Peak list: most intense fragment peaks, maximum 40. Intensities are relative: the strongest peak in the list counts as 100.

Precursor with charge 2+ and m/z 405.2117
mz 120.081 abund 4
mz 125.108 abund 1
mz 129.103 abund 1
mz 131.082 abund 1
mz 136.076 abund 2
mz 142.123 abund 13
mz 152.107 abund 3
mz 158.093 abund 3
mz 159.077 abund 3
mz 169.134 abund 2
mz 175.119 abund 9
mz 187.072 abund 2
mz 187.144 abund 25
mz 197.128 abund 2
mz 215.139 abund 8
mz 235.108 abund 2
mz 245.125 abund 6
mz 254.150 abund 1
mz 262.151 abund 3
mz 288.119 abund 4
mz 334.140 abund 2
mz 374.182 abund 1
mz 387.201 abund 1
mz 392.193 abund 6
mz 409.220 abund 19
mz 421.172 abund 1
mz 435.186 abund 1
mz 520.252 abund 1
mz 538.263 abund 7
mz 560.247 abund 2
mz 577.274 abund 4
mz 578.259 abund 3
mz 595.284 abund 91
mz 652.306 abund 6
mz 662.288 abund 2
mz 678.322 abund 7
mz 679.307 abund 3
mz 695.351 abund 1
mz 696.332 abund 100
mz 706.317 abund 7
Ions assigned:
- 175.119: y1+
- 262.151: y2+
- 409.220: y3+
- 538.263: y4+
- 595.284: y5+
- 696.332: y6+
- 215.139: b2+
- 158.093: y1-NH3+
- 245.125: y2-NH3+
- 392.193: y3-NH3+
- 520.252: y4-H2O+
- 577.274: y5-H2O+
- 578.259: y5-NH3+
- 678.322: y6-H2O+
- 679.307: y6-NH3+
- 197.128: b2-H2O+
- 254.150: b3-H2O+
- 187.144: a2+
- 131.082: int TG-CO
- 159.077: int TG
- 187.072: int GE
- 235.108: int FS
- 288.119: int TGE
- 334.140: int GEF
- 421.172: int GEFS
- 435.186: int TGEF
- 120.081: immonium F
Peptide candidates:
- ITGEFSR 0.99
Molecular formula: C35H56N10O12 | Calculated monoisotopic mass: 808.4079 Da | Share of listed intensity explained: 88% | Backbone bonds with an ion: 6 of 6 | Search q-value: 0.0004 | Protein: Xylose import ATP-binding protein XylG (xylG, Q2RGX2) | Observed mass: 808.409 Da | Order taken from the database: none

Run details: Derived from Moorella thermoacetica ATCC 39073. Conditions of this sample: strain: ATCC 39073. Enzyme used for proteolysis: trypsin. Setup: Orbitrap Fusion Lumos, HCD.